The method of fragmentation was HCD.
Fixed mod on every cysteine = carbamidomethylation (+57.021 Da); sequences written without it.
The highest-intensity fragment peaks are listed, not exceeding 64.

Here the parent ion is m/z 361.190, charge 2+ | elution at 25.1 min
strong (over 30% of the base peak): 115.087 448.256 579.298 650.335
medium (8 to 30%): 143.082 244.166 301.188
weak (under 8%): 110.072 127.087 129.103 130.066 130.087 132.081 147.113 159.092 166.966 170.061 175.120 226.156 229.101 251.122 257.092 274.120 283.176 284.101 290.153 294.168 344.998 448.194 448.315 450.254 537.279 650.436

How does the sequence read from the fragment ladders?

Precursor at m/z 361.190 and 2+, hence neutral mass 720.365 Da.

y series, read from the C-terminus, starting from water plus a proton (19.018):
y1 147.113: +128.095 = K
y2 244.166: +97.053 = P
y3 301.188: +57.022 = G
y4 448.256: +147.068 = F
y5 579.298: +131.042 = M
y6 650.335: +71.037 = A
Step from the last y ion to MH+: 71.04 = A

The b series is read from the N-terminus and starts from a proton (1.007):
b2 143.082: +142.075 = tentatively A + A
b3 274.120: +131.038 = M

The matched peptide is AAMFGPK, calculated mass 720.363 Da.

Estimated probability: 0.99
Fragment matches: 115.087 -> a2, 129.103 -> y1-H2O, 130.087 -> y1-NH3, 143.082 -> b2, 147.113 -> y1, 226.156 -> y2-H2O, 244.166 -> y2, 274.120 -> b3, 283.176 -> y3-H2O, 290.153 -> y5 2+, 301.188 -> y3, 448.256 -> y4, 579.298 -> y5, 650.335 -> y6